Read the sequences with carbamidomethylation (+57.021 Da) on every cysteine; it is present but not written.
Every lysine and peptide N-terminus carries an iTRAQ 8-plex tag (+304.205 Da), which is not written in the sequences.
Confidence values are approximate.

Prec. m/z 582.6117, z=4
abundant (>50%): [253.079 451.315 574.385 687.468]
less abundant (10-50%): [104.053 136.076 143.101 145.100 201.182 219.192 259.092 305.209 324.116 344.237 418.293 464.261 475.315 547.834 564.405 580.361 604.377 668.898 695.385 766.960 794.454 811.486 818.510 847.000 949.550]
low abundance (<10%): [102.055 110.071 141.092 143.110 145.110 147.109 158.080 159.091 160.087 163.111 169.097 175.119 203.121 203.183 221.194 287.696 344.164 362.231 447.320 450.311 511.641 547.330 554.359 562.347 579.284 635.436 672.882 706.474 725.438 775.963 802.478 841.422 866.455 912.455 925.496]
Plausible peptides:
#1 LEDKLELTAAAIK: 99%
Modifications: only the fixed ones; Elemental formula: C84[13C]21H183N24[15N]3O30; Bonds covered: 10 of 12; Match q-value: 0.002; Neutral mass: 2326.418 Da
Peak assignments:
mz,ion
451.315,y1
668.898,b6 2+
418.293,b1
547.834,b4 2+
305.209,whole tag
604.377,b5 2+
564.405,y2
766.960,b8-H2O 2+
847.000,b10 2+
811.486,b9 2+
102.055,immonium E
725.438,b7 2+
635.436,y3
802.478,b9-H2O 2+
775.963,b8 2+
706.474,y4

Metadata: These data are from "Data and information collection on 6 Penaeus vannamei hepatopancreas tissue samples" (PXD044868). The sample was prepared from Penaeus vannamei. Conditions of this sample: material: hepatopancreas; treatment: white spot syndrome virus infection; time: 12 h post infection. The sample was digested using trypsin. Acquired on Q Exactive HF.